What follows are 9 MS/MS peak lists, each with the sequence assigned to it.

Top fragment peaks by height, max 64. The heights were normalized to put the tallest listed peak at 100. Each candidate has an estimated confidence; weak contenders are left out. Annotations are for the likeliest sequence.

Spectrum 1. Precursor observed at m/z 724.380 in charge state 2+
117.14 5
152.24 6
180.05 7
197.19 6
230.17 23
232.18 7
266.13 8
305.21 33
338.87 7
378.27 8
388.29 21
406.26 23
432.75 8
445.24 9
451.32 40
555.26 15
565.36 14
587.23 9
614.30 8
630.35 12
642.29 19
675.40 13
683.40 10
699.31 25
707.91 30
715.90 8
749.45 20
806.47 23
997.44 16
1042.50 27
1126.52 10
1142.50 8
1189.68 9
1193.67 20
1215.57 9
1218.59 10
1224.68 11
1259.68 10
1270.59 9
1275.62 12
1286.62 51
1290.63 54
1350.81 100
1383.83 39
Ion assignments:
- 451.32: y1 +K[+304.2071]
- 565.36: y2 +N
- 749.45: y4 +PS
- 806.47: y5 +G
- 1042.50: y7 +C[+45.9877]S
- 406.26: b1 +[+304.2071]-T
- 555.26: b2 +C[+45.9877]
- 642.29: b3 +S
- 699.31: b4 +G
- 997.44: b7 +PSN
- 378.27: a1
- 614.30: a3
- 305.21: whole tag
Interpretation: [+304.2071]-TC[+45.9877]SGPSNK[+304.2071]
Reliability: strong
Not ruled out: none in contention

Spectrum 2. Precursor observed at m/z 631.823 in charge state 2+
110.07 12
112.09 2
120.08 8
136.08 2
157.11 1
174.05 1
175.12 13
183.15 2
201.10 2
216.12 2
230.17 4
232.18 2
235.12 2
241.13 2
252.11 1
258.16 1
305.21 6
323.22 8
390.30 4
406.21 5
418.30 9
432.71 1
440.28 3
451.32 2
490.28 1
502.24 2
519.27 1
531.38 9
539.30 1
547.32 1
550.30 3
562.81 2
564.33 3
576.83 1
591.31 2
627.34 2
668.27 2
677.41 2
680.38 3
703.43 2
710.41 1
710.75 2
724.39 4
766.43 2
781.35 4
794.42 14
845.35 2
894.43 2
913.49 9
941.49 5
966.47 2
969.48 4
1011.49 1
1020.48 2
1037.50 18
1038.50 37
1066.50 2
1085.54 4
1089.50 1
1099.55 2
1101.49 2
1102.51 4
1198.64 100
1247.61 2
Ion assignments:
- 175.12: y1 +R
- 845.35: y6
- 418.30: b1 +[+304.2071]-L
- 531.38: b2 +L
- 680.38: b3 +C[+45.9877]
- 794.42: b4 +N
- 941.49: b5 +F
- 157.11: y1-H2O
- 258.16: y2-CH4SO
- 519.27: y4-CH4SO
- 668.27: y5-CH4SO
- 781.35: y6-CH4SO
- 390.30: a1
- 766.43: a4
- 913.49: a5
- 112.09: Imm-R-NH3
- 120.08: Imm-F
- 305.21: whole tag
Interpretation: [+304.2071]-LLC[+45.9877]NFM[+15.9949]R
Reliability: strong
Not ruled out: none in contention

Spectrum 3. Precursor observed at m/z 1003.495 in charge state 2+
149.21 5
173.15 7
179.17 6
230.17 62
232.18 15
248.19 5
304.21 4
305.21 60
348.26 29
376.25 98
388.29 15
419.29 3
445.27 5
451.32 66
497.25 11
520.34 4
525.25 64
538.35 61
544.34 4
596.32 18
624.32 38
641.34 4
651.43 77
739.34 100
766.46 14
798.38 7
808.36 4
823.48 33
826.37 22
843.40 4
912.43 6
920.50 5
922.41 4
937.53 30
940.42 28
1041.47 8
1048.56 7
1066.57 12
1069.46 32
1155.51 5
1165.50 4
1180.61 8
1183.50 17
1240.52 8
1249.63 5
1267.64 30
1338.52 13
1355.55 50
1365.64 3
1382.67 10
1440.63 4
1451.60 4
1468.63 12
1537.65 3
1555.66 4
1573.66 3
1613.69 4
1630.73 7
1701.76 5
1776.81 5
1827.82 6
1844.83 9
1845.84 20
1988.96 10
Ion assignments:
- 451.32: y1 +K[+304.2071]
- 538.35: y2 +S
- 651.43: y3 +L
- 766.46: y4 +D
- 823.48: y5 +G
- 937.53: y6 +N
- 1066.57: y7 +E
- 1180.61: y8 +N
- 1267.64: y9 +S
- 1382.67: y10 +D
- 1630.73: y12 +C[+45.9877]V
- 376.25: b1 +[+304.2071]-A
- 525.25: b2 +C[+45.9877]
- 624.32: b3 +V
- 739.34: b4 +D
- 826.37: b5 +S
- 940.42: b6 +N
- 1069.46: b7 +E
- 1183.50: b8 +N
- 1240.52: b9 +G
- 1355.55: b10 +D
- 1468.63: b11 +L
- 1555.66: b12 +S
- 520.34: y2-H2O
- 920.50: y6-NH3
- 1048.56: y7-H2O
- 1249.63: y9-H2O
- 1365.64: y10-NH3
- 1613.69: y12-NH3
- 808.36: b5-H2O
- 922.41: b6-H2O
- 1165.50: b8-H2O
- 1338.52: b10-NH3
- 1451.60: b11-NH3
- 1537.65: b12-H2O
- 348.26: a1
- 497.25: a2
- 596.32: a3
- 798.38: a5
- 1041.47: a7
- 1155.51: a8
- 305.21: whole tag
Interpretation: [+304.2071]-AC[+45.9877]VDSNENGDLSK[+304.2071]
Reliability: strong
Not ruled out: none in contention

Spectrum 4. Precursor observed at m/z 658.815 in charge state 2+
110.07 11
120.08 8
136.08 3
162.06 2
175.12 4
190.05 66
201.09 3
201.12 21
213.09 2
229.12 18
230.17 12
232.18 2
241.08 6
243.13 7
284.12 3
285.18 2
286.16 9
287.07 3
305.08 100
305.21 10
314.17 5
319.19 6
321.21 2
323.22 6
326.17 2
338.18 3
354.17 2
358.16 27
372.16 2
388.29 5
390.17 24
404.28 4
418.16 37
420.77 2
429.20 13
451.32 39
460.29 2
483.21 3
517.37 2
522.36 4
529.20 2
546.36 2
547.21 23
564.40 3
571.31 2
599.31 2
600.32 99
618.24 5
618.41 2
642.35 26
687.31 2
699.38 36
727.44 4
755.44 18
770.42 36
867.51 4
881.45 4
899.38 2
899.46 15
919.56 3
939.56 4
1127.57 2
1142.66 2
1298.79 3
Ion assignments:
- 451.32: y1 +K[+304.2071]
- 600.32: y2 +C[+45.9877]
- 699.38: y3 +V
- 770.42: y4 +A
- 899.46: y5 +E
- 1127.57: y7 +DL
- 190.05: b1 +[+42.0106]-M[+15.9949]
- 305.08: b2 +D
- 418.16: b3 +L
- 547.21: b4 +E
- 618.24: b5 +A
- 881.45: y5-H2O
- 241.08: b2-CH4SO
- 287.07: b2-H2O
- 354.17: b3-CH4SO
- 483.21: b4-CH4SO
- 529.20: b4-H2O
- 162.06: a1
- 390.17: a3
- 201.09: int. EA
- 201.12: int. DL-CO
- 229.12: int. DL
- 243.13: int. LE
- 314.17: int. LEA
- 358.16: int. DLE
- 429.20: int. DLEA
- 305.21: whole tag
Interpretation: [+42.0106]-M[+15.9949]DLEAVC[+45.9877]K[+304.2071]
Reliability: strong
Not ruled out: none in contention

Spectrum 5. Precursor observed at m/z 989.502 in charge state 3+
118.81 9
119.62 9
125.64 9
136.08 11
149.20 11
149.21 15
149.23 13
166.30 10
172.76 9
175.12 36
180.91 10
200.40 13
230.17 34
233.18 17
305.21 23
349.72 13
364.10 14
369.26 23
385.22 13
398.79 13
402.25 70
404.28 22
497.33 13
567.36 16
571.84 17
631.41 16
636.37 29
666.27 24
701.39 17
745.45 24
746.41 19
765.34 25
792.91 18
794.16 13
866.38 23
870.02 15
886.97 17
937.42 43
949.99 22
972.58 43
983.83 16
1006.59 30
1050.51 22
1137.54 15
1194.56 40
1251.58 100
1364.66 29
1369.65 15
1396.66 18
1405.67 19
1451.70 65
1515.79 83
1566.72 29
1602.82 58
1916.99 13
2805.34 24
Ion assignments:
- 175.12: y1 +R
- 402.25: y3 +IN
- 666.27: y5 +C[+45.9877]D
- 765.34: y6 +V
- 866.38: y7 +T
- 937.42: y8 +A
- 1050.51: y9 +L
- 1137.54: y10 +S
- 1194.56: y11 +G
- 1251.58: y12 +G
- 1364.66: y13 +L
- 1451.70: y14 +S
- 1566.72: y15 +D
- 369.26: b1^2+ +[+304.2071]-K[+304.2071]
- 571.84: b4^2+ +YQN
- 636.37: b5^2+ +E
- 1515.79: b7 +ED
- 1602.82: b8 +S
- 886.97: b10^2+ +LG
- 1916.99: b12 +GS
- 385.22: y3-NH3
- 792.91: b8-H2O^2+
- 949.99: b12-H2O^2+
- 983.83: precursor-NH3^3+
- 364.10: int. VC[+45.9877]D
- 136.08: Imm-Y
- 305.21: whole tag
Interpretation: [+304.2071]-K[+304.2071]YQNEEDSLGGSLATVC[+45.9877]DINR
Reliability: strong
Not ruled out: none in contention

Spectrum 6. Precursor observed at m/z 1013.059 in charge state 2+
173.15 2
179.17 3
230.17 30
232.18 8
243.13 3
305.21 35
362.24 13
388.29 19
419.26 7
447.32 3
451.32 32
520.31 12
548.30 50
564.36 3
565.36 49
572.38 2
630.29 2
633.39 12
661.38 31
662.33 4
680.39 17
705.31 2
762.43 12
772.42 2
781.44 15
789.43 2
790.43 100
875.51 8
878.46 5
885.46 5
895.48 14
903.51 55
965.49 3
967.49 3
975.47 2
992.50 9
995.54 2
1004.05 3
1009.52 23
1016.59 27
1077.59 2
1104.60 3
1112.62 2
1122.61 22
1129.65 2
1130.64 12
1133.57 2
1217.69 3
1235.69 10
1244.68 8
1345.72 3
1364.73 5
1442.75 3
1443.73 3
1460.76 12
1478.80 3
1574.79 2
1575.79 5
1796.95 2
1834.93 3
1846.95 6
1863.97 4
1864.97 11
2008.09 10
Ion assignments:
- 451.32: y1 +K(tmtpro)
- 565.36: y2 +N
- 680.39: y3 +D
- 781.44: y4 +T
- 895.48: y5 +N
- 1009.52: y6 +N
- 1122.61: y7 +L
- 1235.69: y8 +I
- 1364.73: y9 +E
- 362.24: b1 +(tmtpro)-G
- 419.26: b2 +G
- 548.30: b3 +E
- 661.38: b4 +I
- 790.43: b5 +E
- 903.51: b6 +I
- 1016.59: b7 +L
- 1130.64: b8 +N
- 1244.68: b9 +N
- 1345.72: b10 +T
- 1460.76: b11 +D
- 1574.79: b12 +N
- 878.46: y5-NH3
- 992.50: y6-NH3
- 1104.60: y7-H2O
- 1217.69: y8-H2O
- 772.42: b5-H2O
- 1112.62: b8-H2O
- 1442.75: b11-H2O
- 1443.73: b11-NH3
- 520.31: a3
- 633.39: a4
- 762.43: a5
- 875.51: a6
- 1004.05: precursor-H2O^2+
- 243.13: int. EI
- 305.21: whole tag
Interpretation: (tmtpro)-GGEIEILNNTDNK(tmtpro)
Reliability: very strong
Not ruled out: none in contention
Mods: a TMTpro tag on the N-terminus and a TMTpro tag on K13; Explained intensity: 81%

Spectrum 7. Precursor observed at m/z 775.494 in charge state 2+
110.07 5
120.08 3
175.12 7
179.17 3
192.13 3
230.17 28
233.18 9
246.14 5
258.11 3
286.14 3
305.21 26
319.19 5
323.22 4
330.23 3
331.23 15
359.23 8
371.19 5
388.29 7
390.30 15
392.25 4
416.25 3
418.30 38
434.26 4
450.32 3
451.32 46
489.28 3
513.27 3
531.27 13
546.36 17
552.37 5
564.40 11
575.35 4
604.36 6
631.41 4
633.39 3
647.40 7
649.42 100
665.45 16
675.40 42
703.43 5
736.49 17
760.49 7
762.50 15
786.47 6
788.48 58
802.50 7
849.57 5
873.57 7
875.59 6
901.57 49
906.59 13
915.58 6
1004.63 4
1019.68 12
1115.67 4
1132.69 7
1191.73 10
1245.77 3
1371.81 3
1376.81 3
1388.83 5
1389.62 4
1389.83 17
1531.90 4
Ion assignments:
- 451.32: y1 +K(tmtpro)
- 552.37: y2 +T
- 649.42: y3 +P
- 762.50: y4 +L
- 875.59: y5 +L
- 1004.63: y6 +E
- 1132.69: y7 +Q
- 418.30: b1 +(tmtpro)-L
- 546.36: b2 +Q
- 675.40: b3 +E
- 788.48: b4 +L
- 901.57: b5 +L
- 631.41: y3-H2O
- 1115.67: y7-NH3
- 390.30: a1
- 647.40: a3
- 760.49: a4
- 873.57: a5
- 258.11: int. QE
- 371.19: int. QEL
- 305.21: whole tag
Interpretation: (tmtpro)-LQELLPTK(tmtpro)
Reliability: very strong
Not ruled out: none in contention
Mods: a TMTpro tag on the N-terminus and a TMTpro tag on K8; Explained intensity: 61%

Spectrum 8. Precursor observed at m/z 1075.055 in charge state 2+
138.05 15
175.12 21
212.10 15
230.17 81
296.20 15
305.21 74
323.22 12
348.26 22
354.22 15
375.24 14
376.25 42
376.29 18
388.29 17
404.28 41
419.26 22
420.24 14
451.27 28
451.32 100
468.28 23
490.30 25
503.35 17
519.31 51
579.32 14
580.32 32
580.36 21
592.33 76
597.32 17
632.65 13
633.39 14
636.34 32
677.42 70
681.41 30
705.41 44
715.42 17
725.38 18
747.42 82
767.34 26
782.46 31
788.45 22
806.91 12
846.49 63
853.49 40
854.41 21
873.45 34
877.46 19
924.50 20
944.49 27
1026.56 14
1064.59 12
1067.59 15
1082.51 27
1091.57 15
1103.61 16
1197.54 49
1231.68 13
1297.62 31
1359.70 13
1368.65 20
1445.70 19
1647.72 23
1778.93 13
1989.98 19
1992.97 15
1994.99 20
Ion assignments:
- 451.32: y1 +K[+304.2071]
- 580.36: y2 +E
- 681.41: y3 +T
- 782.46: y4 +T
- 853.49: y5 +A
- 1067.59: y7 +DV
- 376.25: b1 +[+304.2071]-A
- 592.33: b3 +SE
- 705.41: b4 +I
- 854.41: b5 +C[+45.9877]
- 1082.51: b7 +LD
- 1197.54: b8 +D
- 348.26: a1
- 677.42: a4
- 305.21: whole tag
Interpretation: [+304.2071]-ASEIC[+45.9877]LDDVATTEK[+304.2071]
Reliability: strong
Not ruled out: none in contention

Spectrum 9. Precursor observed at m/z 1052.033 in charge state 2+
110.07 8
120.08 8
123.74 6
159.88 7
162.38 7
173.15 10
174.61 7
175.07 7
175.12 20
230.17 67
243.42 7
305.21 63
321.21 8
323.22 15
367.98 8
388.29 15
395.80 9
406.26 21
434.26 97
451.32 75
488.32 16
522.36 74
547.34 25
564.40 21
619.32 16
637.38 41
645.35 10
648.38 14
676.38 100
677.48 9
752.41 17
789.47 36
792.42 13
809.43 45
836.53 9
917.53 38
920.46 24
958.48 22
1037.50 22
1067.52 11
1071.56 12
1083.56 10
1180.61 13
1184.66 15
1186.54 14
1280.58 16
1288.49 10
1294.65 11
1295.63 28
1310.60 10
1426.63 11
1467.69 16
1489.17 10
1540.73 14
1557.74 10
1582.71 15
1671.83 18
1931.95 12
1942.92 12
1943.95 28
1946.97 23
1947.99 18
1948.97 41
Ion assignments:
- 451.32: y1 +K[+304.2071]
- 522.36: y2 +A
- 637.38: y3 +D
- 752.41: y4 +D
- 809.43: y5 +G
- 1186.54: y8 +C[+45.9877]LD
- 434.26: b1 +[+304.2071]-E
- 547.34: b2 +L
- 676.38: b3 +E
- 789.47: b4 +L
- 917.53: b5 +Q
- 406.26: a1
- 648.38: a3
- 305.21: whole tag
Interpretation: [+304.2071]-ELELQC[+45.9877]LDGDDAK[+304.2071]
Reliability: strong
Not ruled out: none in contention

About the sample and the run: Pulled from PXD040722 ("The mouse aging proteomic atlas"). The sample originates from Mus musculus. Digestion enzyme: trypsin. The data come from Orbitrap Fusion Lumos.